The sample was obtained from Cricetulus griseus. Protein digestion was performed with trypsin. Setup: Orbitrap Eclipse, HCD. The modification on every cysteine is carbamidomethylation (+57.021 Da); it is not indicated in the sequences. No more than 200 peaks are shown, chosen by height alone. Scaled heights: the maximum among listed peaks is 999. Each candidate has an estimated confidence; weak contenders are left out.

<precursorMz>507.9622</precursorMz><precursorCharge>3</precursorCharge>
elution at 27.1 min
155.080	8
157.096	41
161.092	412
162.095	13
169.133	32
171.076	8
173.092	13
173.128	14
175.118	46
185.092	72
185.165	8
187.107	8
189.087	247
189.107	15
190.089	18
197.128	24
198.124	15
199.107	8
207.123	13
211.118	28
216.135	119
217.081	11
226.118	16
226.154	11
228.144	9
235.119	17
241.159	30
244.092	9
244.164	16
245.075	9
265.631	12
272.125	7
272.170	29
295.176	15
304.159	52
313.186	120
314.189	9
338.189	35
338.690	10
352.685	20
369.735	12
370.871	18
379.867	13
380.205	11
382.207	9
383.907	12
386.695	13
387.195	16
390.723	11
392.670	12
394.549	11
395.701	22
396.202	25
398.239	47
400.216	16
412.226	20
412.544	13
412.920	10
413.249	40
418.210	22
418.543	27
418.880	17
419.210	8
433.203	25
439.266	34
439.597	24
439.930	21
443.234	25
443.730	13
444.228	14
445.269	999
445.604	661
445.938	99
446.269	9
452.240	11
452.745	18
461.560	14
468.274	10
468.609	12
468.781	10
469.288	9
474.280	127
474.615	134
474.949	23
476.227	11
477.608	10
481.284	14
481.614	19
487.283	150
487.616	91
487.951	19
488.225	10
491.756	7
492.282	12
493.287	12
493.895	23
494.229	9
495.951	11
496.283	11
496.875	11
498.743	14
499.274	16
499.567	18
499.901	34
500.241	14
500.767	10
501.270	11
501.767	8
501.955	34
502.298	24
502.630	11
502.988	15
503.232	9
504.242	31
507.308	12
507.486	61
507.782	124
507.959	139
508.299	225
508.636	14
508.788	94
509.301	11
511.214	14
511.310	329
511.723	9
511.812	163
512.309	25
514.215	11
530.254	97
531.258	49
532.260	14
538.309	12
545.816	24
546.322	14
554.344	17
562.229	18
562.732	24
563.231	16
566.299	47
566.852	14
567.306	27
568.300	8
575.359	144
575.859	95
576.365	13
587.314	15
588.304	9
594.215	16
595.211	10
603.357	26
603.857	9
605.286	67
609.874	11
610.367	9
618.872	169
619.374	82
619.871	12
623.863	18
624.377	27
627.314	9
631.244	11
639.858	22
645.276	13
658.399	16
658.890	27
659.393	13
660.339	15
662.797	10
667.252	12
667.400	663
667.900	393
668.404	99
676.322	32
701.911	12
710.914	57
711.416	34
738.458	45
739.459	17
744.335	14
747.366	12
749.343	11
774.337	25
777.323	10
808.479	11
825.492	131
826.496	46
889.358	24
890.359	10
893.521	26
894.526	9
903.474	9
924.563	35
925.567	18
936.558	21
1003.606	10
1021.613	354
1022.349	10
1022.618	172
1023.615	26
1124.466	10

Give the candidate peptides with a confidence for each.
TSPSKPVSALRPGPK [99%]

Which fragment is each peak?
244.164 y2 +PK; 398.239 y4 +PG; 554.344 y5 +R; 738.458 y7 +AL; 369.735 y7^2+; 825.492 y8 +S; 413.249 y8^2+; 924.563 y9 +V; 1021.613 y10 +P; 511.310 y10^2+; 575.359 y11^2+ +K; 618.872 y12^2+ +S; 412.920 y12^3+; 667.400 y13^2+ +P; 445.269 y13^3+; 710.914 y14^2+ +S; 474.280 y14^3+; 189.087 b2 +TS; 501.270 b5 +PSK; 639.858 b13^2+; 226.154 y2-H2O; 1003.606 y10-H2O; 566.852 y11-NH3^2+; 609.874 y12-H2O^2+; 610.367 y12-NH3^2+; 658.399 y13-H2O^2+; 658.890 y13-NH3^2+; 701.911 y14-H2O^2+; 171.076 b2-H2O; 161.092 a2; 501.955 p-H2O^3+; 507.959 p^3+; 155.080 PG internal; 157.096 SP-CO internal; 169.133 PV-CO internal; 185.092 SP internal; 187.107 VS internal; 197.128 PV internal; 198.124 SK-H2O internal; 216.135 SK internal; 272.125 SPS internal; 295.176 PSK-H2O internal; 313.186 PSK internal; 400.216 SPSK internal; 624.377 PVSALR internal; 162.095 a2 iso1; 190.089 b2 iso1; 314.189 PSK internal iso1; 445.604 y13^3+ iso1; 445.938 y13^3+ iso2; 446.269 y13^3+ iso3; 474.615 y14^3+ iso1; 474.949 y14^3+ iso2; 511.812 y10^2+ iso1; 512.309 y10^2+ iso2; 575.859 y11^2+ iso1; 576.365 y11^2+ iso2; 619.374 y12^2+ iso1; 619.871 y12^2+ iso2; 659.393 y13-NH3^2+ iso1; 667.900 y13^2+ iso1; 668.404 y13^2+ iso2; 711.416 y14^2+ iso1; 739.459 y7 iso1; 826.496 y8 iso1; 925.567 y9 iso1; 1022.618 y10 iso1; 1023.615 y10 iso2
Probably mixed in: ARPSPGHSLPHDEDPEER/4 at m/z 507.24, with 175.118 y1; 228.144 b2; 304.159 y2; 412.226 b4; 433.203 y3; 530.254 y4; 566.299 b6; 903.474 b9